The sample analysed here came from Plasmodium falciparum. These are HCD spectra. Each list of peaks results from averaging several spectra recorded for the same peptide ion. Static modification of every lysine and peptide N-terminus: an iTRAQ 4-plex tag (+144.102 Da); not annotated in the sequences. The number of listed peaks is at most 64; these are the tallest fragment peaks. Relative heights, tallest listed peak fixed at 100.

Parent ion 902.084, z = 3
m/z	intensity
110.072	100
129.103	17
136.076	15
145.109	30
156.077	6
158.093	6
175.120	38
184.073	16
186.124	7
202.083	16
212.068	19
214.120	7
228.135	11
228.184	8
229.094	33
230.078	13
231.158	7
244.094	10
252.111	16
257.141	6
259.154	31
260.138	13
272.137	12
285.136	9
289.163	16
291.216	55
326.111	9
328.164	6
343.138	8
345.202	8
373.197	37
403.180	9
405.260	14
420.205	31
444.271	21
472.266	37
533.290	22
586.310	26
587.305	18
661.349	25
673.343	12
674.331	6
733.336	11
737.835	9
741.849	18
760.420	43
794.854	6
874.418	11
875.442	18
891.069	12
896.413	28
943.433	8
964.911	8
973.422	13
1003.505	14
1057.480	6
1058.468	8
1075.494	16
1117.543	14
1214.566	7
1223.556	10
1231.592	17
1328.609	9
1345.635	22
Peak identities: 110.072 is imm H, 145.109 is cleaved tag, 158.093 is y1-NH3, 175.120 is y1, 184.073 is int. NS-H2O, 186.124 is int. NV-CO, 202.083 is int. NS, 214.120 is int. NV, 228.135 is int. VQ, 229.094 is int. NN, 231.158 is a1, 244.094 is int. QD, 252.111 is int. HN, 257.141 is int. FH-CO, 259.154 is b1, 272.137 is y2-NH3, 285.136 is int. FH, 289.163 is y2, 328.164 is int. NVN, 343.138 is int. NNN, 345.202 is a2, 373.197 is b2, 403.180 is y3-NH3, 420.205 is y3, 444.271 is a3, 472.266 is b3, 533.290 is y4, 586.310 is b4, 587.305 is b4 isotope, 661.349 is y5, 673.343 is b5, 733.336 is y12-NH3²⁺, 741.849 is y12²⁺, 760.420 is y6, 874.418 is b7, 875.442 is y7, 896.413 is p-NH3³⁺, 943.433 is b8-H2O, 1003.505 is y8, 1057.480 is b9-H2O, 1058.468 is b9-NH3, 1075.494 is b9, 1117.543 is y9, 1214.566 is y10-NH3, 1223.556 is y21²⁺, 1231.592 is y10, 1328.609 is y11-NH3, 1345.635 is y11
Likeliest peptide: NNVNSSNSNFHNNNQDVQIMNR
Probability: 0.99
Alternative assignments: none
Modified residues: only the fixed ones
Formula: C105[13C]3H170N39[15N]O40S
Monoisotopic mass: 2703.2290 Da